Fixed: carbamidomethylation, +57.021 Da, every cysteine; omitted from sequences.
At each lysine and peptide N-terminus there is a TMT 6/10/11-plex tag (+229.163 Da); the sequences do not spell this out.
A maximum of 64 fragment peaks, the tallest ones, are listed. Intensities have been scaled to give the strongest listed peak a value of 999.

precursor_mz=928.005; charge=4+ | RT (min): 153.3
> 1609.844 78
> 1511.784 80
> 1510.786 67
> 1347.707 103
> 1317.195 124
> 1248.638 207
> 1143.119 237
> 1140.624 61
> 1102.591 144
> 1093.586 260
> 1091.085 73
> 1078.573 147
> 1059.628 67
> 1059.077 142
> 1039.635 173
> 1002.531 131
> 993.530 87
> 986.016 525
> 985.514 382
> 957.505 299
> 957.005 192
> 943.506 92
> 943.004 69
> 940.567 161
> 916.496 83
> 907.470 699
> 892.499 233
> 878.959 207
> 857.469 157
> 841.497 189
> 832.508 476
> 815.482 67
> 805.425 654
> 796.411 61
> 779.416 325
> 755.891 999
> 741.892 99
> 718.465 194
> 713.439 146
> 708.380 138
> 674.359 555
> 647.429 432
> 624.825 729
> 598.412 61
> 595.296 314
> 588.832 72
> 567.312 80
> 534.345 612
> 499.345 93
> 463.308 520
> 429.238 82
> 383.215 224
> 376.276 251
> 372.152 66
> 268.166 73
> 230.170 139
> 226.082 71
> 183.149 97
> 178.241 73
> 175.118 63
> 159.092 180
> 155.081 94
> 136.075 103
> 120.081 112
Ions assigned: 755.891 [b10++]; 624.825 [b8++]; 907.470 [b13++]; 805.425 [b11++]; 534.345 [y3]; 674.359 [b9++]; 986.016 [b15++ M+1]; 463.308 [y2]; 832.508 [y6]; 647.429 [y4]; 985.514 [b15++]; 957.505 [b14++ M+1]; 376.276 [y1]; 1248.638 [b8]; 878.959 [b12++]; 718.465 [y5]; 957.005 [b14++]; 857.469 [b5]; 230.170 [intact tag]; 120.081 [F immonium]; 1347.707 [b9]; 136.075 [Y immonium]; 155.081 [internal GP]; 429.238 [b5++]; 1511.784 [b10 M+1]; 567.312 [b7++]; 1609.844 [b11]; 268.166 [internal GPL]; 1059.628 [y8]; 815.482 [y6-NH3]; 1510.786 [b10]; 372.152 [internal NQE]
Proposed peptides:
- NLREDYLDVYVFGVGPLVNQENINALASK (prob. 99%)
Mods: only the fixed ones
Chemical formula: C162[13C]8H268N40[15N]2O50
Calculated mass: 3707.9929 Da
Matched intensity: 68%
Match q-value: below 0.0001
Protein's organism: Felis catus
Neutral mass: 3707.991 Da
Likely interfering peptide: VGIVDQVVPEDQVHSTALSVMAQWLAIPDHAR, charge 4, m/z 928.49; its peaks: 175.118 [y1]; 383.215 [y3]; 499.345 [b3]; 595.296 [y5]; 598.412 [b4]; 708.380 [y6]; 713.439 [b5]; 779.416 [y7]; 841.497 [b6]; 892.499 [y8]; 940.567 [b7]; 1039.635 [b8]; 1078.573 [y9]

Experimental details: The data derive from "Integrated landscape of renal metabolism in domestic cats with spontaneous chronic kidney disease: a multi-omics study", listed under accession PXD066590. The sample comes from Felis catus. Experimental condition: material: kidney medulla. Proteolytic enzyme: trypsin. Spectra from Orbitrap Fusion Lumos.